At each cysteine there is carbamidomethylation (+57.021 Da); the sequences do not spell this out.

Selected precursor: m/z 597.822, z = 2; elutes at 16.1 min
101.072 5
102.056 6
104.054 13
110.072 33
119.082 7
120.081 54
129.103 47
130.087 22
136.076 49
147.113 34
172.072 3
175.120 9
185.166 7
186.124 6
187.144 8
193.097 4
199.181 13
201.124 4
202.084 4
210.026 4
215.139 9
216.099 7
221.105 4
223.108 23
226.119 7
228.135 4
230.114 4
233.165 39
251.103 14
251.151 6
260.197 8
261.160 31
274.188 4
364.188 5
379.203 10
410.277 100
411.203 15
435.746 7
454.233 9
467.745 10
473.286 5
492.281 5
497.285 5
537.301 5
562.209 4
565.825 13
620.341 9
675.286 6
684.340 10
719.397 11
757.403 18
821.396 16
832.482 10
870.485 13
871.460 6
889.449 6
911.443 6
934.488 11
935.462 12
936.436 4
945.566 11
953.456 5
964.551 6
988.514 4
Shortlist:
1. FLIHM(+15.99)NYIK (0.99)
Matched intensity: 56%
Backbone bonds with an ion: 6 of 8
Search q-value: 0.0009
Protein match: Plasmodium RESA N-terminal domain-containing protein (PF3D7_1102500, Q8IIX5)
Position in protein: 508-516
Taxon: Plasmodium falciparum
Measured neutral mass: 1193.629 Da
Order taken from the database: F1-L2, N6-Y7
Marked peaks:
y1: 147.113
y2: 260.197
y4: 537.301
y5: 684.340
y6: 821.396
y6^2: 411.203
y7: 934.488
y7^2: 467.745
b2: 261.160
y1-H2O: 129.103
y1-NH3: 130.087
y5-CH4SO: 620.341
y6-CH4SO: 757.403
y6-CH4SO^2: 379.203
y7-CH4SO: 870.485
y7-CH4SO^2: 435.746
a2: 233.165
p-CH4SO^2: 565.825
int. IH: 251.151
int. HM(+15.99)NY: 562.209
Imm-M: 104.054
Imm-H: 110.072
Imm-F: 120.081
Imm-Y: 136.076

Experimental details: Species sampled: Plasmodium falciparum 3D7. Sample details: strain: 3D7; material: gametocytes; extract: acid-extracted histones, in-gel digest. Protease for the digest: trypsin. The mass spectrometer used for acquisition was Q Exactive Plus.